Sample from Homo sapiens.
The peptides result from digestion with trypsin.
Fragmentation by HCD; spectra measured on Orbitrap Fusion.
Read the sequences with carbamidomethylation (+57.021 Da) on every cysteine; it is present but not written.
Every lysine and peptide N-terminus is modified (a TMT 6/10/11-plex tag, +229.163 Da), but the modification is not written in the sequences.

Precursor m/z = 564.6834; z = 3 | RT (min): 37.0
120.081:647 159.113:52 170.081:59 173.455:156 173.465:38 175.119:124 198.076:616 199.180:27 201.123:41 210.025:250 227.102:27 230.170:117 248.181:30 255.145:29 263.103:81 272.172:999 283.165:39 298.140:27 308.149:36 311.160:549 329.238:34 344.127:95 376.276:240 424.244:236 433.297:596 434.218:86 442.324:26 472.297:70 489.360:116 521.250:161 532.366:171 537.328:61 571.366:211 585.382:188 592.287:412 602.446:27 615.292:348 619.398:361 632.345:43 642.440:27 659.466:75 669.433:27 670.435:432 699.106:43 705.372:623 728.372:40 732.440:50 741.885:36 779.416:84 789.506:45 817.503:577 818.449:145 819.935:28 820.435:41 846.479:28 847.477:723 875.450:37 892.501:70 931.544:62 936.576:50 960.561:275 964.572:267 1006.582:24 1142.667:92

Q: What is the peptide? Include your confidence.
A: EIIFDLLSVGK [almost certain]

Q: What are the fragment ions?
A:
847.477,b5
120.081,F immonium
433.297,y2
619.398,y4
960.561,b6
376.276,y1
585.382,b3
532.366,y3
230.170,whole tag
1142.667,b8-H2O
472.297,b2
Another precursor seems to contribute: VLEVFFIPMDPR (3+), giving y1 175.119, y2 272.172, b2 442.324, b3 571.366, y5 615.292, b4 670.435, y6 728.372, b5 817.503, y7 875.450, b6 964.572